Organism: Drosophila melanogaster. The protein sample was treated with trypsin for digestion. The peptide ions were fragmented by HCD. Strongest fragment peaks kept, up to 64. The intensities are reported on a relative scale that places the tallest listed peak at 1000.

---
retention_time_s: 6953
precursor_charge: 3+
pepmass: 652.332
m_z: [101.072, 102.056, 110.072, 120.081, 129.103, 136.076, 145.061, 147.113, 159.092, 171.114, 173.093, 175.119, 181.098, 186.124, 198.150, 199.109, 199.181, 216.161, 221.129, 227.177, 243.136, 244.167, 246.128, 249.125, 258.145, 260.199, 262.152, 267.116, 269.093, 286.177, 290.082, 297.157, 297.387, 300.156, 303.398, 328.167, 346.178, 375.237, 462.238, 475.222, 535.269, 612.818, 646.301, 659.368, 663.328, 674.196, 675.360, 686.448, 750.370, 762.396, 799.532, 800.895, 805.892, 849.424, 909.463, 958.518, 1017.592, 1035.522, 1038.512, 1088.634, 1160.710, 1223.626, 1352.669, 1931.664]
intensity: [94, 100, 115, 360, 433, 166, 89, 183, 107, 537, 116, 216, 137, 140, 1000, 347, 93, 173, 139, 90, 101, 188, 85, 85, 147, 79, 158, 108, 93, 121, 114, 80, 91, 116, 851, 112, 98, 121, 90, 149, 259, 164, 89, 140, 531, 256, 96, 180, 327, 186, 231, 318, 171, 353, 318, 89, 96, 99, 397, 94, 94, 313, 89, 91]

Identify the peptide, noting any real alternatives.
SGLPTFEGKEFVQC(cam)LSR - 0.99

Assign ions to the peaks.
ion	m/z
Q immonium	101.072
E immonium	102.056
F immonium	120.081
b(2)	145.061
y(1)	175.119
b(3)	258.145
y(2)	262.152
PTF-H2O internal	328.167
PTF internal	346.178
y(3)	375.237
FEGK internal	462.238
PTFE internal	475.222
y(4)	535.269
y(5)-NH3	646.301
y(5)	663.328
y(12)++	750.370
y(6)	762.396
y(13)++	800.895
y(14)++	849.424
y(7)	909.463
y(8)	1038.512
y(10)	1223.626
y(11)	1352.669